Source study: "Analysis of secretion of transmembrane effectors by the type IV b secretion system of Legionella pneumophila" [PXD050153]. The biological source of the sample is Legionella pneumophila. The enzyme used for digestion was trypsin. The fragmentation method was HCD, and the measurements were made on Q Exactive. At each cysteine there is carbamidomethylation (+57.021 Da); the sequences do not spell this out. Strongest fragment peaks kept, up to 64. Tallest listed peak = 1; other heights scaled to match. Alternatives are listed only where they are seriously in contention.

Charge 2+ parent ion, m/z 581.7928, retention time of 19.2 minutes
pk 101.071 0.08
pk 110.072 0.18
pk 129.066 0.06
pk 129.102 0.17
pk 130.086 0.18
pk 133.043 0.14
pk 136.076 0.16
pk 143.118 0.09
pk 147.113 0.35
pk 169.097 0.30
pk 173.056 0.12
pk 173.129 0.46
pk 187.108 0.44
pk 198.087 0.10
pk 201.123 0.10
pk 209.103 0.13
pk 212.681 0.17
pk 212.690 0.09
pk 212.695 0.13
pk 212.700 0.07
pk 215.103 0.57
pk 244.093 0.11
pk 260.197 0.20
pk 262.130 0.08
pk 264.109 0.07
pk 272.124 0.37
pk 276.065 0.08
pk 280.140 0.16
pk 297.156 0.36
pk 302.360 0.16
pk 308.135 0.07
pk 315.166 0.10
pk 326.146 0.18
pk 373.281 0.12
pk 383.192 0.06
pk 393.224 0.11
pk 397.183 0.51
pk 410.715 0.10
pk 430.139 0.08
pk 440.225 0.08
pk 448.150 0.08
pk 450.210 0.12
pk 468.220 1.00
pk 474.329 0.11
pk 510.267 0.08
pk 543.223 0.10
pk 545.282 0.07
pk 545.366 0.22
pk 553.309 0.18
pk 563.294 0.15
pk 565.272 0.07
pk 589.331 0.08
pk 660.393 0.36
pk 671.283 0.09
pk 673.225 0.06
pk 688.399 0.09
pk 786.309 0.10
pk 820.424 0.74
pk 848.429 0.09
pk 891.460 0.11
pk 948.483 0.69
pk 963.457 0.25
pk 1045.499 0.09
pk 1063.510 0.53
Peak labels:
147.113,y1
260.197,y2
373.281,y3
474.329,y4
545.366,y5
660.393,y6
820.424,y7
410.715,y7 2+
891.460,y8
948.483,y9
1063.510,y10
215.103,b2
272.124,b3
129.102,y1-H2O
130.086,y1-NH3
1045.499,y10-H2O
187.108,a2
101.071,internal GA-CO
129.066,internal GA
173.056,internal DG
244.093,internal DGA
276.065,internal CD
448.150,internal CDAT
133.043,imm C(cam)
Call: VDGACDATIIK
ID confidence: 0.99
Theoretical neutral mass: 1161.5700 Da; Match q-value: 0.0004; Neutral mass: 1161.571 Da